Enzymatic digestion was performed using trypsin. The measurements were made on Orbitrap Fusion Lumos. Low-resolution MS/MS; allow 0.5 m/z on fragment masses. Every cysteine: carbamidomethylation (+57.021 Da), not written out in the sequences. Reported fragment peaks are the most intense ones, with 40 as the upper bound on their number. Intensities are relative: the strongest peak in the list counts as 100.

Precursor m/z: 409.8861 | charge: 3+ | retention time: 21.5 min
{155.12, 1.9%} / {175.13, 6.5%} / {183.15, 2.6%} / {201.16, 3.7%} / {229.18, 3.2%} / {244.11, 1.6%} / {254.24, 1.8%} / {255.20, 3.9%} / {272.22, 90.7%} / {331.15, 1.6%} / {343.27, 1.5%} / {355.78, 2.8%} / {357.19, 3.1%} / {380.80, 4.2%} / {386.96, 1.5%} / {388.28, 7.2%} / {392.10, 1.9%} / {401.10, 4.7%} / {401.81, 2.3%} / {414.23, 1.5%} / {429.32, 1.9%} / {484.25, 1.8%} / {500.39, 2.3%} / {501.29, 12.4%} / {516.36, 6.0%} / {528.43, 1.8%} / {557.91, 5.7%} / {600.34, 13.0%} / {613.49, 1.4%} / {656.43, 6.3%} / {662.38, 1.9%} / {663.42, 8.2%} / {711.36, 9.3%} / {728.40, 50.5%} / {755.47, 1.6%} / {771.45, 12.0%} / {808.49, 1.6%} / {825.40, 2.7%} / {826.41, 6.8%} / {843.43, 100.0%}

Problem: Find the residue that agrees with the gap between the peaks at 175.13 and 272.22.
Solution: The two peaks differ by 97.09; this matches proline (P), residue mass 97.05.

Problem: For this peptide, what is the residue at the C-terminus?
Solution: Residue: arginine (R).

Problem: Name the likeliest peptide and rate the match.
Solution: {"IDQVSAARDPR": "very strong"}

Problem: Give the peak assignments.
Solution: 175.13 -> y1, 201.16 -> a2, 229.18 -> b2, 255.20 -> y2-NH3, 272.22 -> y2, 357.19 -> b3, 500.39 -> y9(2+), 557.91 -> y10(2+)

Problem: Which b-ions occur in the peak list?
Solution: b2 and b3.

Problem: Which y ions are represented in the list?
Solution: y1, y2, y9 and y10.

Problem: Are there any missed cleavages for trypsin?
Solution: The number of missed sites is 1: after R8.